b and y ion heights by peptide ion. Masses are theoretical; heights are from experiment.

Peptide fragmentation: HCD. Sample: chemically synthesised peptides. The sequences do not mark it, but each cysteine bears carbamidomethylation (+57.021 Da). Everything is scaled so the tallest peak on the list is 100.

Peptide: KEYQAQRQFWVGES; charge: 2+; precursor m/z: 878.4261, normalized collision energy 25
732.873 | 100 [b_11(2+)]
825.905 | 64 [b_13(2+)]
683.339 | 46 [b_10(2+)]
761.383 | 18 [b_12(2+)]
1179.591 | 16 [b_9]
1207.585 | 12 [y_10]
391.182 | 10 [y_4]
1365.670 | 9 [b_10]
590.299 | 9 [b_9(2+)]
577.262 | 7 [y_5]
1498.707 | 6 [y_12]
1032.522 | 6 [b_8]
1136.548 | 5 [y_9]
1008.490 | 5 [y_8]
1627.750 | 5 [y_13]
904.464 | 5 [b_7]
1335.644 | 4 [y_11]
814.379 | 3 [y_13(2+)]
258.145 | 2 [b_2]

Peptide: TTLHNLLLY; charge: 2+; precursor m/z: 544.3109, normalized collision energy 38
680.373 | 100 [b_6]
182.081 | 80 [y_1]
567.289 | 65 [b_5]
793.457 | 33 [b_7]
295.165 | 24 [y_2]
453.246 | 21 [b_4]
284.148 | 4 [b_5(2+)]
340.690 | 4 [b_6(2+)]
203.103 | 3 [b_2]
906.541 | 2 [b_8]

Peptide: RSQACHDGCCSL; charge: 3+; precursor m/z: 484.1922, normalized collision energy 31
536.706 | 100 [b_9(2+)]
456.691 | 67 [b_8(2+)]
132.102 | 39 [y_1]
428.180 | 38 [b_7(2+)]
616.721 | 25 [b_10(2+)]
219.134 | 25 [y_2]
740.326 | 14 [b_6]
660.237 | 12 [b_11(2+)]
110.071 | 10 [H immonium]
443.236 | 8 [b_4]
855.353 | 8 [b_7]
370.666 | 8 [b_6(2+)]
372.199 | 8 [b_3]
912.374 | 5 [b_8]
1072.405 | 3 [b_9]
244.140 | 2 [b_2]
186.603 | 2 [b_3(2+)]

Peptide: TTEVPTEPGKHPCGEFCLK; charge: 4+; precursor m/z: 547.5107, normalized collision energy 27
586.276 | 100 [y_15(3+)]
715.339 | 78 [y_12(2+)]
505.725 | 40 [y_8(2+)]
878.911 | 37 [y_15(2+)]
477.229 | 34 [y_12(3+)]
203.103 | 23 [b_2]
619.299 | 15 [y_16(3+)]
431.214 | 12 [b_4]
332.145 | 10 [b_3]
830.385 | 9 [y_14(2+)]
696.339 | 8 [y_5]
1010.443 | 8 [y_8]
662.313 | 8 [y_17(3+)]
779.861 | 6 [y_13(2+)]
666.813 | 6 [y_11(2+)]
695.996 | 5 [y_18(3+)]
753.360 | 4 [y_6]
147.113 | 3 [y_1]
913.391 | 3 [y_7]
629.314 | 3 [b_6]
574.255 | 3 [y_9(2+)]
420.228 | 3 [y_3]
1147.502 | 2 [y_9]
638.302 | 2 [y_10(2+)]
528.266 | 2 [b_5]
928.445 | 1 [y_16(2+)]
260.197 | 1 [y_2]
553.925 | 1 [y_14(3+)]
758.357 | 1 [b_7]
643.282 | 1 [b_17(3+)]
520.767 | 1 [b_10(2+)]

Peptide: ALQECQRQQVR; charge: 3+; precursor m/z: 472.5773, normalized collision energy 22
616.302 | 100 [y_9(2+)]
552.272 | 26 [y_8(2+)]
185.128 | 10 [b_2]
487.751 | 6 [y_7(2+)]
672.844 | 3 [y_10(2+)]
313.187 | 2 [b_3]
407.736 | 1 [y_6(2+)]
343.706 | 1 [y_5(2+)]
442.230 | 1 [b_4]
175.119 | 1 [y_1]
530.305 | 1 [y_4]
402.246 | 1 [y_3]
443.714 | 1 [b_7(2+)]
274.187 | 1 [y_2]
571.772 | 1 [b_9(2+)]
602.260 | 1 [b_5]
621.306 | 1 [b_10(2+)]
507.743 | 1 [b_8(2+)]
730.319 | 1 [b_6]

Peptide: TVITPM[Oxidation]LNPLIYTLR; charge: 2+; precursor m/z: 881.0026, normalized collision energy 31
673.879 | 100 [y_11(2+)]
201.123 | 77 [b_2]
1346.750 | 64 [y_11]
875.535 | 63 [y_7]
989.578 | 38 [y_8]
314.207 | 34 [b_3]
1102.662 | 25 [y_9]
552.314 | 23 [y_4]
415.255 | 19 [b_4]
175.119 | 18 [y_1]
724.403 | 17 [y_12(2+)]
1447.798 | 15 [y_12]
665.398 | 9 [y_5]
389.251 | 8 [y_3]
288.203 | 5 [y_2]

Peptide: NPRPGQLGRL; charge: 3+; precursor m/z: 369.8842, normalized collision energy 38
345.224 | 100 [y_3]
458.309 | 44 [y_4]
740.441 | 24 [y_7]
132.102 | 22 [y_1]
643.389 | 18 [y_6]
497.301 | 10 [y_9(2+)]
586.367 | 7 [y_5]
522.278 | 5 [b_5]
370.724 | 3 [y_7(2+)]
368.204 | 3 [b_3]
448.775 | 3 [y_8(2+)]
650.337 | 2 [b_6]

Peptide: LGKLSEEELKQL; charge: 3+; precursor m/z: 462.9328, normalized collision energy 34
388.255 | 100 [y_3]
299.208 | 91 [b_3]
260.160 | 73 [y_2]
132.102 | 58 [y_1]
628.348 | 50 [b_11(2+)]
628.366 | 50 [b_6]
412.292 | 49 [b_4]
501.340 | 41 [y_4]
886.452 | 39 [b_8]
171.113 | 24 [b_2]
757.409 | 22 [b_7]
630.382 | 19 [y_5]
759.425 | 12 [y_6]
637.354 | 12 [y_11(2+)]
975.499 | 12 [y_8]
999.536 | 12 [b_9]
500.271 | 9 [b_9(2+)]
1088.583 | 8 [y_9]
314.687 | 6 [b_6(2+)]
888.467 | 6 [y_7]
379.208 | 5 [b_7(2+)]
1127.631 | 5 [b_10]
251.173 | 3 [y_4(2+)]
443.729 | 3 [b_8(2+)]
544.795 | 3 [y_9(2+)]
608.843 | 2 [y_10(2+)]

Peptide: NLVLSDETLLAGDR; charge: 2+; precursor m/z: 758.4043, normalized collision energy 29
327.203 | 100 [b_3]
228.134 | 81 [b_2]
1189.606 | 75 [y_11]
1076.522 | 61 [y_10]
1288.674 | 26 [y_12]
418.204 | 18 [y_4]
989.490 | 17 [y_9]
531.289 | 13 [y_5]
347.167 | 13 [y_3]
874.463 | 11 [y_8]
745.420 | 10 [y_7]
175.119 | 8 [y_1]
440.287 | 8 [b_4]
644.373 | 7 [y_6]
527.319 | 2 [b_5]
644.841 | 2 [y_12(2+)]
290.146 | 1 [y_2]
595.307 | 1 [y_11(2+)]
872.436 | 1 [b_8]
771.388 | 1 [b_7]
985.520 | 1 [b_9]
642.346 | 1 [b_6]
1098.604 | 1 [b_10]
538.765 | 1 [y_10(2+)]